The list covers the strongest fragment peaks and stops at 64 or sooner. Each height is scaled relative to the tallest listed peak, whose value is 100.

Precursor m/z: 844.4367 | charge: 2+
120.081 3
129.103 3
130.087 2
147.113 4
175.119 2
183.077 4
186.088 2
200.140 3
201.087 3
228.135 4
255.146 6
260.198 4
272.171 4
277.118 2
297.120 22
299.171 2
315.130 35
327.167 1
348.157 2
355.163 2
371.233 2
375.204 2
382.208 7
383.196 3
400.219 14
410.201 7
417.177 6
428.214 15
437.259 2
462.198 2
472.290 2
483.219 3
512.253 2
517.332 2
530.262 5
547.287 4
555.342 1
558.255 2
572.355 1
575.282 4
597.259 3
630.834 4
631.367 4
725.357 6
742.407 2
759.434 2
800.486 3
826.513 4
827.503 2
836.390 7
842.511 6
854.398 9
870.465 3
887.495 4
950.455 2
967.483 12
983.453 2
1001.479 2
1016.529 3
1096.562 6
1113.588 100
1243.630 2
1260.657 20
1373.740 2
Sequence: EANLFPEQQNKEIK (prob. 0.99)
PTMs: none | Elemental formula: C74H118N20O25 | Calculated mass: 1686.8577 Da | Intensity explained: 75% | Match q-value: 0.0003 | Species: Saccharomyces cerevisiae | Measured neutral mass: 1686.859 Da | Order not fixed by the main ion series: E1-A2, Q9-N10, K11-E12
Interpreted peaks: {"y9": 1113.588, "b3": 315.130, "b3-H2O": 297.120, "y10": 1260.657, "b4": 428.214, "a4": 400.219, "b4-H2O": 410.201, "y9-NH3": 1096.562, "internal-PEQQNK": 725.357, "y10 2+": 630.834, "y7": 887.495, "b2-H2O": 183.077, "b5": 575.282, "y1": 147.113, "y2": 260.198, "a5": 547.287, "internal-NL": 228.135, "internal-NL-CO": 200.140, "y8": 1016.529, "Imm-F": 120.081, "b2": 201.087, "internal-PEQQ": 483.219, "y7-NH3": 870.465, "y1-H2O": 129.103, "internal-PEQQN": 597.259, "internal-NLF": 375.204, "y6": 759.434, "internal-ANL": 299.171, "y11": 1373.740, "b5-NH3": 558.255, "internal-AN": 186.088, "y3-H2O": 371.233, "y4": 517.332, "internal-PEQ": 355.163, "y10-NH3": 1243.630, "y6-NH3": 742.407, "y1-NH3": 130.087}

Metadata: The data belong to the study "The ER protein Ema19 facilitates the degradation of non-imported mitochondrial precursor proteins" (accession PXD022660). The study's record names Chlamydomonas reinhardtii and Saccharomyces cerevisiae. Sample conditions: material: cell lysate; medium: full medium with 2% glucose; extract: GFP-Trap co-immunoprecipitation, on-bead tryptic digest. The protein sample was treated with trypsin for digestion. Acquisition was done on Q Exactive HF. Fragments with a clear isotope pattern were recalculated as singly charged ions.